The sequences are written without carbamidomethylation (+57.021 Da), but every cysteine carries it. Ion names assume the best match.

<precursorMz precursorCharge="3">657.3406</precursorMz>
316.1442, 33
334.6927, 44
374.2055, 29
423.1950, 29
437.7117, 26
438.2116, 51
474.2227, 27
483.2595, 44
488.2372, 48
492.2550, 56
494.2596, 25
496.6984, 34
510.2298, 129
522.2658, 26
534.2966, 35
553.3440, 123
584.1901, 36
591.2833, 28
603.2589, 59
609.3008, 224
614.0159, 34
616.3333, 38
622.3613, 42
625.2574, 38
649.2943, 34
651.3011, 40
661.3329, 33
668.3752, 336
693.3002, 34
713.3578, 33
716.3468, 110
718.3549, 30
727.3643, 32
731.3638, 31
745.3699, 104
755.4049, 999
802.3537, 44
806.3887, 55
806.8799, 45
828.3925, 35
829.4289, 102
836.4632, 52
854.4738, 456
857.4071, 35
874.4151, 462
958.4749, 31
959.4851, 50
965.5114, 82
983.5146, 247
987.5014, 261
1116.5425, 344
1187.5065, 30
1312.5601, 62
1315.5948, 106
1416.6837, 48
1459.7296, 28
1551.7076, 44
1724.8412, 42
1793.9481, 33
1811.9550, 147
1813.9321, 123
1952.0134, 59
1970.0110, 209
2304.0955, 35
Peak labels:
- y8, 983.5146
- y8²⁺, 492.2550
- b7, 874.4151
- b7²⁺, 437.7117
- b8, 987.5014
- b8²⁺, 494.2596
- b14, 1724.8412
- b7-NH3, 857.4071
- parent, 1970.0110
Proposed sequence: EVKNSCRLCITPEHVK [tentative]

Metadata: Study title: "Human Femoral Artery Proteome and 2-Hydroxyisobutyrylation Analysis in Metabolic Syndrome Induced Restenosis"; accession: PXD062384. Sample from Homo sapiens. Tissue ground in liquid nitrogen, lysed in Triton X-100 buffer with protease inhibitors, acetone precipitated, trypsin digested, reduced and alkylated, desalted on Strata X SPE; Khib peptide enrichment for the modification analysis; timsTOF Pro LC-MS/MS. The peptides result from digestion with trypsin. Instrument | timsTOF Pro. Peaks come from MaxQuant's processed lists, in which most multiply charged fragments are given as 1+.